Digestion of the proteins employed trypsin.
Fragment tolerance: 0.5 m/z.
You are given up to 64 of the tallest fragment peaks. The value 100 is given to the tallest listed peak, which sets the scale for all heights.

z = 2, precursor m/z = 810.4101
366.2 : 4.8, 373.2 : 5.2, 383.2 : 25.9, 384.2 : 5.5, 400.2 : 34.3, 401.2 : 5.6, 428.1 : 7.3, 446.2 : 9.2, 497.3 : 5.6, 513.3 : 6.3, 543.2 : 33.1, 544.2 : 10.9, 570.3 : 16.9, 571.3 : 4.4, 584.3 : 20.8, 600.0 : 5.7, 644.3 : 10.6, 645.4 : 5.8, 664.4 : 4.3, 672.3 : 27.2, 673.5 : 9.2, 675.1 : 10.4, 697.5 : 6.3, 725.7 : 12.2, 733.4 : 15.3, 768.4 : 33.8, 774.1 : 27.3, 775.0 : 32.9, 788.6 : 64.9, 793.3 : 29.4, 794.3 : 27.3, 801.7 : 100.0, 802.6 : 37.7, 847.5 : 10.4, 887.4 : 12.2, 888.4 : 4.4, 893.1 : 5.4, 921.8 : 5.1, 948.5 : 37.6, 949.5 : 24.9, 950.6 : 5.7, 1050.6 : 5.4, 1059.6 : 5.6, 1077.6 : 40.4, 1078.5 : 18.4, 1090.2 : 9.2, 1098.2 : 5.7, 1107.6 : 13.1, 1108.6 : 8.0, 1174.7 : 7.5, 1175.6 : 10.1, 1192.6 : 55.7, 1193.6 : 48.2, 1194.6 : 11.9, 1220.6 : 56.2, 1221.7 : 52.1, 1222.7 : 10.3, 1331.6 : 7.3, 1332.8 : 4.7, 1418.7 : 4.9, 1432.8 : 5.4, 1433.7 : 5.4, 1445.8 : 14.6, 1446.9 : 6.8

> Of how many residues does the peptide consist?
13 residues.

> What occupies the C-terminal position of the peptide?
Arginine, symbol R.

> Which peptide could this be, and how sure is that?
[Carbamidomethyl]-LTRDETNYGIPQR (0.85)

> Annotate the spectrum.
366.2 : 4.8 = unassigned, 373.2 : 5.2 = unassigned, 383.2 : 25.9 = y3-NH3+, 384.2 : 5.5 = y3-NH3+ iso1, 400.2 : 34.3 = y3+ or a3+, 401.2 : 5.6 = unassigned, 428.1 : 7.3 = unassigned, 446.2 : 9.2 = unassigned, 497.3 : 5.6 = unassigned, 513.3 : 6.3 = y4+, 543.2 : 33.1 = b4+, 544.2 : 10.9 = b4+ iso1, 570.3 : 16.9 = y5+, 571.3 : 4.4 = y5+ iso1, 584.3 : 20.8 = unassigned, 600.0 : 5.7 = unassigned, 644.3 : 10.6 = a5+, 645.4 : 5.8 = unassigned, 664.4 : 4.3 = unassigned, 672.3 : 27.2 = b5+, 673.5 : 9.2 = unassigned, 675.1 : 10.4 = y11++, 697.5 : 6.3 = unassigned, 725.7 : 12.2 = y12++, 733.4 : 15.3 = y6+, 768.4 : 33.8 = unassigned, 774.1 : 27.3 = unassigned, 775.0 : 32.9 = unassigned, 788.6 : 64.9 = unassigned, 793.3 : 29.4 = unassigned, 794.3 : 27.3 = unassigned, 801.7 : 100.0 = precursor-H2O++, 802.6 : 37.7 = unassigned, 847.5 : 10.4 = y7+, 887.4 : 12.2 = b7+, 888.4 : 4.4 = b7+ iso1, 893.1 : 5.4 = unassigned, 921.8 : 5.1 = unassigned, 948.5 : 37.6 = y8+, 949.5 : 24.9 = y8+ iso1, 950.6 : 5.7 = unassigned, 1050.6 : 5.4 = b8+, 1059.6 : 5.6 = y9-H2O+, 1077.6 : 40.4 = y9+, 1078.5 : 18.4 = y9+ iso1, 1090.2 : 9.2 = unassigned, 1098.2 : 5.7 = unassigned, 1107.6 : 13.1 = b9+, 1108.6 : 8.0 = b9+ iso1, 1174.7 : 7.5 = y10-H2O+, 1175.6 : 10.1 = y10-NH3+, 1192.6 : 55.7 = y10+, 1193.6 : 48.2 = y10+ iso1, 1194.6 : 11.9 = unassigned, 1220.6 : 56.2 = b10+, 1221.7 : 52.1 = b10+ iso1, 1222.7 : 10.3 = unassigned, 1331.6 : 7.3 = y11-NH3+, 1332.8 : 4.7 = y11-NH3+ iso1, 1418.7 : 4.9 = unassigned, 1432.8 : 5.4 = y12-NH3+, 1433.7 : 5.4 = y12-NH3+ iso1, 1445.8 : 14.6 = b12+, 1446.9 : 6.8 = b12+ iso1

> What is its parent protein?
Small ribosomal subunit protein RACK1 (RACK1, P63244, Homo sapiens), residues 45 to 57.

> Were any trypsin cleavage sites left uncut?
1 missed, following R3.

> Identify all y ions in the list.
y4, y5, y6, y7, y8, y9, y10, y11 and y12.